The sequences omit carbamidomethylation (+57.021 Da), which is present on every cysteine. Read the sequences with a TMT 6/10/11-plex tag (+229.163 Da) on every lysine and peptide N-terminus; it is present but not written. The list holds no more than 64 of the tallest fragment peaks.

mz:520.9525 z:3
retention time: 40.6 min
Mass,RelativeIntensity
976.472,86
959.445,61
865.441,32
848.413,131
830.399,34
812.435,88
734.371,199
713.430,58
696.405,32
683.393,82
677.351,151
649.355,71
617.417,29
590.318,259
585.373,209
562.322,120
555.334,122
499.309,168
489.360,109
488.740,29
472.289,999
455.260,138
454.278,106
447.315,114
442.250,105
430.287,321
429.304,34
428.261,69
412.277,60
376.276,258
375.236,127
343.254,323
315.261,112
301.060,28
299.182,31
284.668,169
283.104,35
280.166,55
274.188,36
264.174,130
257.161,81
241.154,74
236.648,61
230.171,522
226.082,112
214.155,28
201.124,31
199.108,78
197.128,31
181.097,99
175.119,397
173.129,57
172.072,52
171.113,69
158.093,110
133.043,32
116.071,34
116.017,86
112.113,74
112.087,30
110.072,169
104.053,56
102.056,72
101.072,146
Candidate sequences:
1) ISCSGNQLPTVR (0.99)
Chemical formula: C62[13C]4H114N19[15N]O21S
Error: +4.1 ppm
Matched intensity: 69%
Backbone bonds with an ion: 11 of 11
From protein: Collagen alpha-3(VI) chain (Col6a3, E9PWQ3)
Taxon: Mus musculus
Stretches of unproven order: none
Identified fragments: 472.289 -> y4, 230.171 -> whole tag, 175.119 -> y1, 343.254 -> b1, 430.287 -> b2, 590.318 -> b3, 585.373 -> y5, 734.371 -> b5, 677.351 -> b4, 101.072 -> Imm-Q, 455.260 -> y4-NH3, 848.413 -> b6, 375.236 -> y3, 562.322 -> a3, 315.261 -> a1, 158.093 -> y1-NH3, 454.278 -> y4-H2O, 181.097 -> int PT-H2O, 976.472 -> b7, 257.161 -> y2-NH3, 199.108 -> int PT, 649.355 -> a4, 171.113 -> int PT-CO, 236.648 -> y4(2+), 959.445 -> b7-NH3, 412.277 -> b2-H2O, 713.430 -> y6, 173.129 -> int TV-CO, 172.072 -> int GN, 274.188 -> y2, 830.399 -> b6-H2O, 133.043 -> Imm-C(cam), 696.405 -> y6-NH3, 201.124 -> int TV, 112.087 -> Imm-R-NH3

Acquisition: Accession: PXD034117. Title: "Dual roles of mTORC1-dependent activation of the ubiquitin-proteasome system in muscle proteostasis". Organism of origin: Mus musculus. Recorded for this sample: material: skeletal muscle. The proteins underwent trypsin digestion. Spectrometer: Q Exactive HF.